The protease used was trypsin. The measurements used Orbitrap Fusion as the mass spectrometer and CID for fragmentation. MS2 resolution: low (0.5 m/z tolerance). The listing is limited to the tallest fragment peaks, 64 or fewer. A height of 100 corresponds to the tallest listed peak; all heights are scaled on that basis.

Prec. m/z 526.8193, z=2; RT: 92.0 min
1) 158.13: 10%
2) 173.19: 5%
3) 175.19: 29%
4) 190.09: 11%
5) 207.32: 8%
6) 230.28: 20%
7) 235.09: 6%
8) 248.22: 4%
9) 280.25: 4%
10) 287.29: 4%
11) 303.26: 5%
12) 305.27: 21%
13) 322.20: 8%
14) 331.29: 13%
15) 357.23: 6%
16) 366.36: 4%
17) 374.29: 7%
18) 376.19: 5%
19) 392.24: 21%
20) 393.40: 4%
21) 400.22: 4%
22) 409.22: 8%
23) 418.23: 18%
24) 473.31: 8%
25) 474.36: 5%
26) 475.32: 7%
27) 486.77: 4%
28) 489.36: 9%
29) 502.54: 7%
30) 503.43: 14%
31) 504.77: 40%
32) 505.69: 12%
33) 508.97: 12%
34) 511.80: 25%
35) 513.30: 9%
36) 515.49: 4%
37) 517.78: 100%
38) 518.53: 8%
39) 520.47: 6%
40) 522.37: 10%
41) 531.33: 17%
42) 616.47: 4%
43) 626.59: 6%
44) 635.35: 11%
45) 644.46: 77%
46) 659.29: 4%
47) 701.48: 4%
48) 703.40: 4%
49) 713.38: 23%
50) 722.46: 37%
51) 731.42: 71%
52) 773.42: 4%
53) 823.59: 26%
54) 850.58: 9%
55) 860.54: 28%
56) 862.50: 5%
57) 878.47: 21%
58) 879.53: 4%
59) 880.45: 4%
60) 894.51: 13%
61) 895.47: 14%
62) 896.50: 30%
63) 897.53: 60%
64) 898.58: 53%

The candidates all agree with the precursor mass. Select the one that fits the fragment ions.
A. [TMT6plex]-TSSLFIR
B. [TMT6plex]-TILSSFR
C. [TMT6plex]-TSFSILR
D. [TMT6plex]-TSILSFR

The answer is D.

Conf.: 99%
What each peak is:
158.13 → y1-NH3
175.19 → y1
303.26 → a1
305.27 → y2-NH3
322.20 → y2
331.29 → b1
392.24 → y3-NH3
393.40 → y3-NH3 isotope
400.22 → b2-H2O
409.22 → y3
418.23 → b2
503.43 → a3
513.30 → b3-H2O
517.78 → precursor-H2O 2+
522.37 → y4
531.33 → b3
616.47 → a4
635.35 → y5
644.46 → b4
713.38 → b5-H2O
722.46 → y6
731.42 → b5
850.58 → a6
860.54 → b6-H2O
878.47 → b6
879.53 → b6 isotope